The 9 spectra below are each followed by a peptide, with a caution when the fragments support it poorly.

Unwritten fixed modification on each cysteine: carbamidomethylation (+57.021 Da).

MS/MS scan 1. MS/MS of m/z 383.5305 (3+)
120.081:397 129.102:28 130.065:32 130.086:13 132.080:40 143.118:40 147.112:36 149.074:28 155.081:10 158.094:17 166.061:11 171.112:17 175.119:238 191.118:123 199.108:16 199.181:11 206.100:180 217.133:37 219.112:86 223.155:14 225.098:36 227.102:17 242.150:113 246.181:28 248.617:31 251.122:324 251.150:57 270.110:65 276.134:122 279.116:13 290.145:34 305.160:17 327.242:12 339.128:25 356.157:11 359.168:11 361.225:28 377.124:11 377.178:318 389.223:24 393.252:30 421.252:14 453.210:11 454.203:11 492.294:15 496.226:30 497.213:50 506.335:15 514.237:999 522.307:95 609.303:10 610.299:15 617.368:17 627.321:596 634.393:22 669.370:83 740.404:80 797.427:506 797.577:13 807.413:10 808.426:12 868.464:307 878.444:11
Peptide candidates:
#1 MFAGLLHSDR selected as M+2 [firm]
Fragment ions: 175.119 y1, 290.145 y2, 377.178 y3, 514.237 y4, 627.321 y5, 740.404 y6, 797.427 y7, 868.464 y8, 279.116 b2, 158.094 y1-NH3, 359.168 y3-H2O, 496.226 y4-H2O, 497.213 y4-NH3, 248.617 y4-H2O²⁺, 610.299 y5-NH3, 305.160 y5-H2O²⁺, 251.122 a2, 143.118 int(GL-CO), 171.112 int(GL), 191.118 int(FA-CO), 219.112 int(FA), 223.155 int(LH-CO), 225.098 int(HS), 242.150 int(AGL), 251.150 int(LH), 276.134 int(FAG), 453.210 int(LHSD), 120.081 imm. F

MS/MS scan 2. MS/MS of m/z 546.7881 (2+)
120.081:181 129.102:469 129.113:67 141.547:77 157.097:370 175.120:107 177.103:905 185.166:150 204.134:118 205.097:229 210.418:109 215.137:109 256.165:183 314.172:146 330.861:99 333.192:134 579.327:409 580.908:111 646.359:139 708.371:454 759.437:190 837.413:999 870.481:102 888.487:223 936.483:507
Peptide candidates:
#1 [+27.9949]-KVEELYQR [good]
#2 GFEIAELWK [speculative]
Fragment ions (top candidate): 175.120 y1, 579.327 y4, 708.371 y5, 837.413 y6, 936.483 y7, 157.097 b1, 256.165 b2, 314.172 b5²⁺, 129.102 a1, 129.113 imm. R

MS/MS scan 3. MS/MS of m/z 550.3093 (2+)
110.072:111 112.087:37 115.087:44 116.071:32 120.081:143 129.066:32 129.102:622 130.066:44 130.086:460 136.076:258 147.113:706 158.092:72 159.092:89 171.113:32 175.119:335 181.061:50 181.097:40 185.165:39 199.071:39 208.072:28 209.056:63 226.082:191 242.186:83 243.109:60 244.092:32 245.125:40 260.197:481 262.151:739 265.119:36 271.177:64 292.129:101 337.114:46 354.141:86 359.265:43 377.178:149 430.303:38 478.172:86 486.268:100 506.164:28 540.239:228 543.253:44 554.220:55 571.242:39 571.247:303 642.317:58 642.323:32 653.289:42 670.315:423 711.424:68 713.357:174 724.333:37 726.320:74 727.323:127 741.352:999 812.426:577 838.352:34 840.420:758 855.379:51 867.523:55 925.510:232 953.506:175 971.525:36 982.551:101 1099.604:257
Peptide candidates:
#1 [+27.9949]-REQEVAVLK [tentative]
Fragment ions: 147.113 y1, 260.197 y2, 359.265 y3, 430.303 y4, 571.247 b4, 670.315 b5, 741.352 b6, 840.420 b7, 953.506 b8, 129.102 y1-H2O, 130.086 y1-NH3, 242.186 y2-H2O, 554.220 b4-NH3, 653.289 b5-NH3, 724.333 b6-NH3, 543.253 a4, 642.323 a5, 713.357 a6, 812.426 a7, 925.510 a8, 1099.604 p, 171.113 int(VA), 112.087 imm. R-NH3

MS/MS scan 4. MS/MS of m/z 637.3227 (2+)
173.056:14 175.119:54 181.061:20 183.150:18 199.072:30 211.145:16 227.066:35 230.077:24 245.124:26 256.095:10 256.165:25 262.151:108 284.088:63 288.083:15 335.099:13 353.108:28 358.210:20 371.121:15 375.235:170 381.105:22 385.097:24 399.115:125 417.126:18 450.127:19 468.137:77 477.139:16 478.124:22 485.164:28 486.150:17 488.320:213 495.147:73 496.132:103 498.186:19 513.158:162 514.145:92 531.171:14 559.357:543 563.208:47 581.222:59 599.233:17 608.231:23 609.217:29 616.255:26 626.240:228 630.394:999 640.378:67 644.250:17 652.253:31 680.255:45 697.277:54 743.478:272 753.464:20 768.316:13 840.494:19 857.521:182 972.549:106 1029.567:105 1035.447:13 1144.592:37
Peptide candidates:
#1 EN[+0.9840]GDNLAALLSR [firm]
Fragment ions: 175.119 y1, 262.151 y2, 375.235 y3, 488.320 y4, 559.357 y5, 630.394 y6, 743.478 y7, 857.521 y8, 972.549 y9, 1029.567 y10, 1144.592 y11, 417.126 b4, 531.171 b5, 644.250 b6, 245.124 y2-NH3, 358.210 y3-NH3, 840.494 y8-NH3, 227.066 b2-H2O, 284.088 b3-H2O, 399.115 b4-H2O, 513.158 b5-H2O, 514.145 b5-NH3, 626.240 b6-H2O, 697.277 b7-H2O, 768.316 b8-H2O, 616.255 a6, 173.056 int(N[+0.9840]G), 230.077 int(DN), 256.165 int(LAA), 288.083 int(N[+0.9840]GD)

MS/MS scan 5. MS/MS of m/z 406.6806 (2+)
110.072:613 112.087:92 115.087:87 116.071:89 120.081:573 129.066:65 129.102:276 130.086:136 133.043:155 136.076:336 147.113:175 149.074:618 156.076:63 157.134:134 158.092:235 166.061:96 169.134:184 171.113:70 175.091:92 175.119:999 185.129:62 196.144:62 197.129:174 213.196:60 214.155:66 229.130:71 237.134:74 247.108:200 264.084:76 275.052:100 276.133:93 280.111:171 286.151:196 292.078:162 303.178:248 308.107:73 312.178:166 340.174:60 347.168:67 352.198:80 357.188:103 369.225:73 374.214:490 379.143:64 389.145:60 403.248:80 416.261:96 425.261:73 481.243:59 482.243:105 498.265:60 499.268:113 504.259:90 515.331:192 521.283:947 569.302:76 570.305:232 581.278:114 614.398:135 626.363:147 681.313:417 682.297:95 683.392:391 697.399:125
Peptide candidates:
#1 MCFAGAR [firm]
Fragment ions: 175.119 y1, 303.178 y3, 374.214 y4, 521.283 y5, 681.313 y6, 292.078 b2, 158.092 y1-NH3, 229.130 y2-NH3, 286.151 y3-NH3, 357.188 y4-NH3, 504.259 y5-NH3, 264.084 a2, 276.133 int(FAG), 347.168 int(FAGA), 379.143 int(CFA), 112.087 imm. R-NH3, 120.081 imm. F, 133.043 imm. C(cam)

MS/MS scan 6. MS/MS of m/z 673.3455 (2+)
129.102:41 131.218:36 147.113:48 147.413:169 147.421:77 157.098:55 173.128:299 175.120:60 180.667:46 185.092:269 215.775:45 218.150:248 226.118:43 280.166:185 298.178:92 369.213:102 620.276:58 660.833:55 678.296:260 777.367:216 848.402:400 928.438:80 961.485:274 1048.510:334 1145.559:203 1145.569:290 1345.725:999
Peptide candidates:
#1 SIPSIAVTDEN[+0.9840]AK [good]
Fragment ions: 147.113 y1, 218.150 y2, 678.296 y6, 777.367 y7, 848.402 y8, 961.485 y9, 1048.510 y10, 1145.569 y11, 298.178 b3, 129.102 y1-H2O, 280.166 b3-H2O, 173.128 a2, 157.098 int(PS-CO), 185.092 int(PS), 369.213 int(PSIA)

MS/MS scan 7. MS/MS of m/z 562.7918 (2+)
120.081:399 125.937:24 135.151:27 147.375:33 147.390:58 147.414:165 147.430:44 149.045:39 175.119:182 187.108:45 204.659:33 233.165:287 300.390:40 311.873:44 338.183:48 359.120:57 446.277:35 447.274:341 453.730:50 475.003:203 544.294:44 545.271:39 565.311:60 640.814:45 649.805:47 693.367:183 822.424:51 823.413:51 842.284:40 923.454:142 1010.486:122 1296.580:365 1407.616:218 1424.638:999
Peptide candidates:
#1 LSTEQVQYR selected as M+1 [firm]
Fragment ions: 175.119 y1, 338.183 y2, 565.311 y4, 693.367 y5, 822.424 y6, 923.454 y7, 1010.486 y8

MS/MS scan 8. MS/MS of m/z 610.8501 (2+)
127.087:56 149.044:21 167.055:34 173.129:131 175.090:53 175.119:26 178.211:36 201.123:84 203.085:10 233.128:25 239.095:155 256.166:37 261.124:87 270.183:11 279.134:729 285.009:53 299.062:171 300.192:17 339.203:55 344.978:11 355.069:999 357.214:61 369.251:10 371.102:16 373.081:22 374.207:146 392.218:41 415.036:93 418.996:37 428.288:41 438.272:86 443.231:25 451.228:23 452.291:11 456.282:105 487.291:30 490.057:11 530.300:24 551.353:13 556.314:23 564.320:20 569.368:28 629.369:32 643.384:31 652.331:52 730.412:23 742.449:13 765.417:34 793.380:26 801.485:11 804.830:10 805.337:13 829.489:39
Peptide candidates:
#1 SIVGVIPYLPY [firm]
Fragment ions: 279.134 y2, 392.218 y3, 652.331 y5, 765.417 y6, 201.123 b2, 300.192 b3, 357.214 b4, 456.282 b5, 569.368 b6, 829.489 b8, 261.124 y2-H2O, 374.207 y3-H2O, 339.203 b4-H2O, 438.272 b5-H2O, 551.353 b6-H2O, 173.129 a2, 428.288 a5, 801.485 a8, 256.166 int(VGV), 270.183 int(IVG), 369.251 int(IVGV), 487.291 int(IPYL)

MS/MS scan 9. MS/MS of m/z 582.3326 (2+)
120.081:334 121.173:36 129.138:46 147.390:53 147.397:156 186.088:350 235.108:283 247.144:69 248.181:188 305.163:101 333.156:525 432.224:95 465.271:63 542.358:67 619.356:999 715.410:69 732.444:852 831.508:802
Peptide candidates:
#1 [+43.0058]-AAFVLPTFVR [tentative]
Fragment ions: 619.356 y5, 732.444 y6, 831.508 y7, 186.088 b2, 333.156 b3, 432.224 b4, 715.410 y6-NH3, 305.163 a3, 247.144 int(FV), 120.081 imm. F

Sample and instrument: Species listed for the study: Spodoptera frugiperda and Trichoplusia ni. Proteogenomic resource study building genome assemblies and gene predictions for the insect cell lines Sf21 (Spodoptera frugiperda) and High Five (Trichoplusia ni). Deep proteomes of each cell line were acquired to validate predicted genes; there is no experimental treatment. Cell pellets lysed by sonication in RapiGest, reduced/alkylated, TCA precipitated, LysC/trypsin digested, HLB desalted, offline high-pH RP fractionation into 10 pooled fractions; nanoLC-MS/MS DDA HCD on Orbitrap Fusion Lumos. Digested with trypsin. These are deconvoluted peaks, so an ion of higher charge, the precursor included, can appear at its 1+ m/z.